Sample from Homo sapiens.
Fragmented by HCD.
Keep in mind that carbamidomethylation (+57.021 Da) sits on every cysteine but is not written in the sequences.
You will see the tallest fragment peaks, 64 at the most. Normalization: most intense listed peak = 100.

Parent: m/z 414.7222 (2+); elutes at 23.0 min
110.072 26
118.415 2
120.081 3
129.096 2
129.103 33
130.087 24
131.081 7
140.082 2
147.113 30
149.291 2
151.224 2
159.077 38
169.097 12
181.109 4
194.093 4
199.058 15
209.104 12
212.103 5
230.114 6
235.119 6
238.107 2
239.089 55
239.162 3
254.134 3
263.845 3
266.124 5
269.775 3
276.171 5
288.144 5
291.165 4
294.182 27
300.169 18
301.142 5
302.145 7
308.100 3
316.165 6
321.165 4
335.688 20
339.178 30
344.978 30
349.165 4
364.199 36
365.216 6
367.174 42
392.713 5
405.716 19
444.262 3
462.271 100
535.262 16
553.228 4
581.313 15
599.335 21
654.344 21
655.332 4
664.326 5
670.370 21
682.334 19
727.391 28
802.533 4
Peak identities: 462.27: y(4), 367.17: b(4), 159.08: b(2), 364.20: y(7)^2, 129.10: y(1)-H2O, 147.11: y(1), 339.18: a(4), 727.39: y(7), 294.18: y(2), 110.07: H immonium, 130.09: y(1)-NH3, 599.34: y(5), 670.37: y(6), 335.69: y(6)^2, 405.72: precursor-H2O^2, 682.33: b(7), 300.17: y(5)^2, 535.26: b(6), 209.10: internal AH, 169.10: internal PA, 131.08: a(2), 230.11: b(3), 235.12: internal HP, 316.17: internal PAF, 365.22: y(3), 212.10: b(3)-H2O, 276.17: y(2)-H2O, 266.12: internal GAH, 664.33: b(7)-H2O, 349.17: b(4)-H2O, 181.11: internal AH-CO, 120.08: F immonium, 444.26: y(4)-H2O
Assignment: TGAHPAFK
Confidence: 99%
Calculated mass: 827.4290 Da
Bonds covered: 7 of 7
Organism: Homo sapiens
Order taken from the database: none